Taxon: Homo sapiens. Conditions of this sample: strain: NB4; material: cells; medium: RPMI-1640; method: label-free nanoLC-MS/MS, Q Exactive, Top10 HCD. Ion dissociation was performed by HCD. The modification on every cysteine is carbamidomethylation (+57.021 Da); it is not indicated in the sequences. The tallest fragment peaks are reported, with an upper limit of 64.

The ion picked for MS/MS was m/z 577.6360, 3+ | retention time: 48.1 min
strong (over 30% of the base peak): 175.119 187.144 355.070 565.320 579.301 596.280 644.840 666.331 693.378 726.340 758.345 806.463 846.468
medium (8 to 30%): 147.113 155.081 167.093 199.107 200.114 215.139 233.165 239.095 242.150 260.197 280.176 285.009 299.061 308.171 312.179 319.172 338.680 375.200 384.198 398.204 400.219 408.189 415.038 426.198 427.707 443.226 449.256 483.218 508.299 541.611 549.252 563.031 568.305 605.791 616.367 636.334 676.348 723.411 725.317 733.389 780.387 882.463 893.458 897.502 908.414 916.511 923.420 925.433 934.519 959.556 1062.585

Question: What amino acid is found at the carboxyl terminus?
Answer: That is arginine (R).

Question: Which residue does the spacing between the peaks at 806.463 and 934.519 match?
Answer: Observed difference: 128.056. Matching residue: glutamine (Q). Residue mass: 128.059.

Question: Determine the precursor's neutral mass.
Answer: The m/z less the proton mass (1.00728), all multiplied by 3, is 1729.886 Da.

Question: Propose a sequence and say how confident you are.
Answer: [+43.0058]-KDGVPEGAQLQGPVHR
Confidence: 0.99
Alternatives: -

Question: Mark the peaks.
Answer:
- 175.12: y1+ +R
- 312.18: y2+ +H
- 508.30: y4+ +PV
- 565.32: y5+ +G
- 693.38: y6+ +Q
- 806.46: y7+ +L
- 934.52: y8+ +Q
- 1062.59: y10+ +GA
- 644.84: y12++ +PE
- 443.23: b4+
- 726.34: b7+ +PEG
- 925.43: b9+ +AQ
- 676.35: y6-NH3+
- 338.68: y6-NH3++
- 636.33: y12-NH3++
- 426.20: b4-NH3+
- 908.41: b9-NH3+
- 483.22: internal PEGAQ

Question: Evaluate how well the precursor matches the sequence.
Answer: Calculated m/z: 577.6359; error: +0.1 ppm.

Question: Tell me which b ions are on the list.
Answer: b4, b7 and b9.